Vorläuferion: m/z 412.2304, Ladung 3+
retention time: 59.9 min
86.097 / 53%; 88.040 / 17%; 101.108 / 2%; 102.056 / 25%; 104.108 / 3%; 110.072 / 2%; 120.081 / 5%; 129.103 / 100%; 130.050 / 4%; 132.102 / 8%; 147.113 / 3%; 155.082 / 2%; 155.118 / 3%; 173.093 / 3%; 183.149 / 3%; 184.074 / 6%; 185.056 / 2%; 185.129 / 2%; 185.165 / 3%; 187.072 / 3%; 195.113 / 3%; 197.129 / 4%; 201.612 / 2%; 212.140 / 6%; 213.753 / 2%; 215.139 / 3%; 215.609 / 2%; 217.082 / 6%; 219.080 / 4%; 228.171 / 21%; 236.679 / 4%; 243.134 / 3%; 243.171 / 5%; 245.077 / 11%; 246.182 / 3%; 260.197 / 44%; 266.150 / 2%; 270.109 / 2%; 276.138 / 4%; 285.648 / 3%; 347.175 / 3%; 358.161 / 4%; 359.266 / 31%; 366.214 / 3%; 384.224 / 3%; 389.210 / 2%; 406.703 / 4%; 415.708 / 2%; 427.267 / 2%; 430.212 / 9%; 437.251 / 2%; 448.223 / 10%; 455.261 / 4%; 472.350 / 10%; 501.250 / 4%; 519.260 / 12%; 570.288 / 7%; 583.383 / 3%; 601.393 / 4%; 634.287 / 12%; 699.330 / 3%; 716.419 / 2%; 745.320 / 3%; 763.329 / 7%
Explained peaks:
86.097,L/I immonium
260.197,y2
359.266,y3
102.056,E immonium
228.171,internal VK
88.040,D immonium
519.260,b5
634.287,b6
245.077,internal DE
448.223,b4
472.350,y4
430.212,b4-H2O
132.102,y1
763.329,b7
570.288,b6-CH4SO
212.140,b2-CH4SO
217.082,internal DE-CO
243.171,y2-NH3
455.261,b5-CH4SO
236.679,y4 2+
219.080,internal M(+15.99)A
501.250,b5-H2O
358.161,internal DEI
276.138,b2
601.393,y5
699.330,b7-CH4SO
347.175,b3
187.072,internal AD
583.383,y5-H2O
243.134,internal EI
215.139,internal EI-CO
745.320,b7-H2O
384.224,b4-CH4SO
173.093,internal AT
215.609,b4-H2O 2+
716.419,y6
101.108,a1
155.082,internal AT-H2O
Hits:
1) KM(+15.99)ATADEIVKL (prob. 99%)
Modified residues: oxidation on M2; Chemical formula: C53H95N13O18S; Precursor mass error: +4.4 ppm; Explained intensity: 67%; Bonds covered: 9 of 10; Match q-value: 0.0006; Protein match: Triokinase/FMN cyclase (TKFC, Q3LXA3); Location: 230-240; Precursor neutral mass: 1233.669 Da; Order taken from the database: K1-M2

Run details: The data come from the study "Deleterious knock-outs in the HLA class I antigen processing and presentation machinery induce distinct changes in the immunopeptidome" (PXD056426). The sample derives from Homo sapiens. The sample: strain: HAP1; material: cultured cells; extract: HLA class I immunopeptides (W6/32 immunoprecipitation). No protease was added before measurement. MS2 spectra: HCD, acquired on Q Exactive HF.